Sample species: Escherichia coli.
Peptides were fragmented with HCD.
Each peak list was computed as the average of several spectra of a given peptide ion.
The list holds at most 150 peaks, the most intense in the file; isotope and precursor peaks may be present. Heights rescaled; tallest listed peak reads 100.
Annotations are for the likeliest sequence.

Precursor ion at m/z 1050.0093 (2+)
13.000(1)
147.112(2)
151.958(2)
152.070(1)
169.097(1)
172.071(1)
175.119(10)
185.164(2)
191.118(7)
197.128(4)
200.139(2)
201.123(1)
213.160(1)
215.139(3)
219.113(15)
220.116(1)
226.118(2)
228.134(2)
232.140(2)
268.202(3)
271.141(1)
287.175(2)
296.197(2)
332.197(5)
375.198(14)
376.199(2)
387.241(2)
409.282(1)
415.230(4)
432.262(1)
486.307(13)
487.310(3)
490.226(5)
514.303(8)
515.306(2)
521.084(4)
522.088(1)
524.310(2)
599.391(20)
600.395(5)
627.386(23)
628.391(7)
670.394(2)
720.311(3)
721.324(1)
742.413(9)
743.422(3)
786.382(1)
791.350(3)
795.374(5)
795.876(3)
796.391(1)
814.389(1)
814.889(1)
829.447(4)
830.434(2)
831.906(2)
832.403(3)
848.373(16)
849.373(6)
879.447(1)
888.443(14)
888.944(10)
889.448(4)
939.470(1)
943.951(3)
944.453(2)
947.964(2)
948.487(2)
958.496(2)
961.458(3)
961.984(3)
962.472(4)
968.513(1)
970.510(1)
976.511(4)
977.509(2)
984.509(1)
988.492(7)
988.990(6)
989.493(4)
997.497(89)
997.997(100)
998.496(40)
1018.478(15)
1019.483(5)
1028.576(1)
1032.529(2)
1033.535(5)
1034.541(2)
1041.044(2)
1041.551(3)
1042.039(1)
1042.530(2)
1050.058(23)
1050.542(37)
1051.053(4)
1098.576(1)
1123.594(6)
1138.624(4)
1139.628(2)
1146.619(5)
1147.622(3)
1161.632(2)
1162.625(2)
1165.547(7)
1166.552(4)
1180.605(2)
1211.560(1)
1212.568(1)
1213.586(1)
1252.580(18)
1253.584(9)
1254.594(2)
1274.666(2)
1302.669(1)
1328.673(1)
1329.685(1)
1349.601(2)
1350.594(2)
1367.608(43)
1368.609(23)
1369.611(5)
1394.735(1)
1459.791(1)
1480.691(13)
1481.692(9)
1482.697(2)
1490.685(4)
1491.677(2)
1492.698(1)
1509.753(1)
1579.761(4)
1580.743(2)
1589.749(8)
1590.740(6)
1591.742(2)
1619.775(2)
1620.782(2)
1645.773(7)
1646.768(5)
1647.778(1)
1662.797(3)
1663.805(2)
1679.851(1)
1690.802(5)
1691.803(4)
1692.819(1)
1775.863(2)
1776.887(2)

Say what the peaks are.
175.12 [y1], 375.20 [y3], 490.23 [y4], 720.31 [y6], 791.35 [y7], 848.37 [y8], 961.46 [y9], 1018.48 [y10], 1165.55 [y11], 1252.58 [y12], 1367.61 [y13], 1480.69 [y14], 1579.76 [y15], 219.11 [b2], 332.20 [b3], 1349.60 [y13-18], 191.12 [a2], 228.13 [int(GIG)], 514.30 [int(IM[Carbamidomethyl]VL)], 220.12 [b2 iso1], 376.20 [y3 iso1], 515.31 [int(IM[Carbamidomethyl]VL) iso1], 721.32 [y6 iso1], 849.37 [y8 iso1], 962.47 [y9 iso1], 1019.48 [y10 iso1], 1166.55 [y11 iso1], 1253.58 [y12 iso1], 1254.59 [y12 iso2], 1350.59 [y13-18 iso1], 1368.61 [y13 iso1], 1369.61 [y13 iso2], 1481.69 [y14 iso1], 1482.70 [y14 iso2], 1580.74 [y15 iso1]

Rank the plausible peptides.
* AFIM[Carbamidomethyl]VLDSFGIGATEDAER | confident

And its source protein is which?
Phosphopentomutase (deoB, P0A6K6), residues 4 to 22.

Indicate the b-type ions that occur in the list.
b2 and b3.

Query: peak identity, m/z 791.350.
That's y7 at m/z 791.350, in other words the last 7 residues (ATEDAER), charge 1+.

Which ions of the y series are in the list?
y1, y3, y4, y6, y7, y8, y9, y10, y11, y12, y13, y14 and y15.